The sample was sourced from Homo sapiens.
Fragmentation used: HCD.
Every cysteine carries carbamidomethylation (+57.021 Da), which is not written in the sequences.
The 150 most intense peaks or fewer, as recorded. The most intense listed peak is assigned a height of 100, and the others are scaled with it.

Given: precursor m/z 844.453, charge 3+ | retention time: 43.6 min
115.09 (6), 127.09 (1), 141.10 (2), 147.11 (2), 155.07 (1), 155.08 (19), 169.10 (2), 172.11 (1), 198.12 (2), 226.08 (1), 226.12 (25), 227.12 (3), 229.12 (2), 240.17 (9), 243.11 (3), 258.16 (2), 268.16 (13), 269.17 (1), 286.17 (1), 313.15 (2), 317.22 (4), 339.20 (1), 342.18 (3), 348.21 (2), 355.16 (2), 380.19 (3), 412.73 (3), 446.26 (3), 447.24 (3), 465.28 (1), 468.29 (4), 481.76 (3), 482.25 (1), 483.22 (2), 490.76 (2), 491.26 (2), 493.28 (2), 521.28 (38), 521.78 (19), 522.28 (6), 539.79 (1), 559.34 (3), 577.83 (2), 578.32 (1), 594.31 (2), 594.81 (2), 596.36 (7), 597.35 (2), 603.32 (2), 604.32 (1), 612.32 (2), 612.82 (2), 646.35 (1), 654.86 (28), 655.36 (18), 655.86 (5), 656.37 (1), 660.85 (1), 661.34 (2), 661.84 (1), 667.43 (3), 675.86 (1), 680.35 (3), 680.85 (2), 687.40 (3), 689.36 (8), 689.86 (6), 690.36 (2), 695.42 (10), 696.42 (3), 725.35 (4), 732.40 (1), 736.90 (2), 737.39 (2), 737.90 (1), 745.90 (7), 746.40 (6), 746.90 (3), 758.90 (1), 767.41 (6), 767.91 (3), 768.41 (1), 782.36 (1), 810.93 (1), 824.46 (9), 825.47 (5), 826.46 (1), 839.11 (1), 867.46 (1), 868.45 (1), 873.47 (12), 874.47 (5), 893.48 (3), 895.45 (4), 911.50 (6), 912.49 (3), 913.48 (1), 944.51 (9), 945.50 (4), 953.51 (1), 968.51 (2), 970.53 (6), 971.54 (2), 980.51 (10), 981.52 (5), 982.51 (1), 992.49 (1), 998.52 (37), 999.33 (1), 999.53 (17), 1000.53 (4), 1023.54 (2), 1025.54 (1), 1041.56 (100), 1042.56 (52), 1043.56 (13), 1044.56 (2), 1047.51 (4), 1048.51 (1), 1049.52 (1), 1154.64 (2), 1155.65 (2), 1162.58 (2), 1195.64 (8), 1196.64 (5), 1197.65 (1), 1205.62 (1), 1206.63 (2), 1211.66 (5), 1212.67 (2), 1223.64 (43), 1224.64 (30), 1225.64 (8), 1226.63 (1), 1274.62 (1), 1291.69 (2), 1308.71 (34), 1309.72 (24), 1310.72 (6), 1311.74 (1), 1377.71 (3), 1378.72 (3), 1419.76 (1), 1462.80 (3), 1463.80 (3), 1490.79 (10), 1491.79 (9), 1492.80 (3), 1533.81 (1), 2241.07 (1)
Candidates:
* RTPIQVESSPQPGLPAGEQLEGLK (high)
Modified residues: none | Chemical formula: C110H183N31O37 | Monoisotopic mass: 2530.3391 Da | Cleavages seen: 17 of 23 | From protein: Cell division cycle-associated protein 3 (CDCA3, Q99618) | Taxon: Homo sapiens | Measured neutral mass: 2530.337 Da | Stretches of unproven order: R1-T2, P3-I4, Q5-V6, P10-Q11, G17-E18, G22-L23
Annotation:
127.09,int. PG-CO
141.10,int. PA-CO
147.11,y1
155.08,int. PG
169.10,int. PA
198.12,int. PQ-CO
226.12,int. PQ
227.12,int. PQ 13C
229.12,int. VE
258.16,b2
268.16,int. PGL
269.17,int. PGL 13C
313.15,int. SPQ
317.22,y3
339.20,b6-H2O^2
348.21,b6^2
355.16,int. PAGE
380.19,int. PQPG
412.73,b7^2
446.26,y4
447.24,b8-H2O^2
468.29,b4
483.22,int. PAGEQ
490.76,b9-H2O^2
491.26,b9-NH3^2
493.28,int. PQPGL
521.28,y10^2
521.78,y10^2 13C
522.28,y10^2 13C2
559.34,y5
577.83,y11^2
578.32,y11^2 13C
603.32,b11-H2O^2
612.32,b11^2
612.82,b11^2 13C
646.35,y13-NH3^2
654.86,y13^2
655.36,y13^2 13C
655.86,y13^2 13C2
656.37,y13^2 13C3
660.85,b12^2
667.43,a6
680.35,b13-H2O^2
680.85,b13-H2O^2 13C
687.40,y6
689.36,b13^2
689.86,b13^2 13C
690.36,b13^2 13C2
695.42,b6
696.42,b6 13C
736.90,b14-H2O^2
737.39,b14-NH3^2
737.90,b14-NH3^2 13C
745.90,b14^2
746.40,b14^2 13C
746.90,b14^2 13C2
758.90,y15-NH3^2
767.41,y15^2
767.91,y15^2 13C
768.41,y15^2 13C2
810.93,y16^2
824.46,b7
825.47,b7 13C
873.47,y8
874.47,y8 13C
893.48,b8-H2O
911.50,b8
944.51,y9
970.53,a9
971.54,a9 13C
980.51,b9-H2O
981.52,b9-H2O 13C
998.52,b9
999.53,b9 13C
1000.53,b9 13C2
1023.54,y10-H2O
1041.56,y10
1042.56,y10 13C
1043.56,y10 13C2
1044.56,y10 13C3
1154.64,y11
1195.64,a11
1196.64,a11 13C
1205.62,b11-H2O
1211.66,y12
1212.67,y12 13C
1223.64,b11
1224.64,b11 13C
1225.64,b11 13C2
1291.69,y13-NH3
1308.71,y13
1309.72,y13 13C
1310.72,y13 13C2
1311.74,y13 13C3
1377.71,b13
1378.72,b13 13C
1462.80,a14
1463.80,a14 13C
1490.79,b14
1491.79,b14 13C
1492.80,b14 13C2